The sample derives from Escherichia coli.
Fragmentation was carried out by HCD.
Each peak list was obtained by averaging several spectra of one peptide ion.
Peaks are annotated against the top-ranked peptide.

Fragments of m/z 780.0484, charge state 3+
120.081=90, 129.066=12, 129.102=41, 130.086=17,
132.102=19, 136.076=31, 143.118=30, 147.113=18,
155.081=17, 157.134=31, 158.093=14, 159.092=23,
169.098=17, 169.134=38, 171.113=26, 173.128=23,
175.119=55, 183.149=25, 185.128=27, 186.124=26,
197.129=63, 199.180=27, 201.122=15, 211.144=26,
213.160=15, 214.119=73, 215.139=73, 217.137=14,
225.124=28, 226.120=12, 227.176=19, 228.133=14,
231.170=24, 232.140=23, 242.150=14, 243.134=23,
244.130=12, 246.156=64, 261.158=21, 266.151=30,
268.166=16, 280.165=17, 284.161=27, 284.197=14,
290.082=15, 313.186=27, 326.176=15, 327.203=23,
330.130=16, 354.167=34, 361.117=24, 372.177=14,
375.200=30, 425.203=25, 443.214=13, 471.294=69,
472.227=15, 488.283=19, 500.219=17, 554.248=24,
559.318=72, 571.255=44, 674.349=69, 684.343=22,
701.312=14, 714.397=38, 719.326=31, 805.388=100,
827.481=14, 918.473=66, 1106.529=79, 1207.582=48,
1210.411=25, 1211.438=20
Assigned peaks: 175.119: y1, 246.156: y2, 375.200: y3, 488.283: y4, 559.318: y5, 280.165: y5^2+, 674.349: y6, 805.388: y7, 918.473: y8, 243.134: b2, 372.177: b3, 443.214: b4, 719.326: b6, 158.093: y1-NH3, 225.124: b2-H2O, 354.167: b3-H2O, 425.203: b4-H2O, 554.248: b5-H2O, 701.312: b6-H2O, 215.139: a2, 266.151: PVS-H2O internal, 284.161: PVS internal, 330.130: EAE internal, 120.081: immonium F
Candidate: EIEAEFPVSITGM[Oxidation]LMDAIEAR
Reliability: 90%
Other candidates: EIEAEFP[Oxidation]VSITGMLMDAIEAR (5%)
The peaks do not settle the modification site.
Mods: oxidation on M13
Chemical formula: C101H164N24O35S2
Calculated monoisotopic mass: 2337.1232 Da
Bonds covered: 12 of 20
Protein's organism: Escherichia coli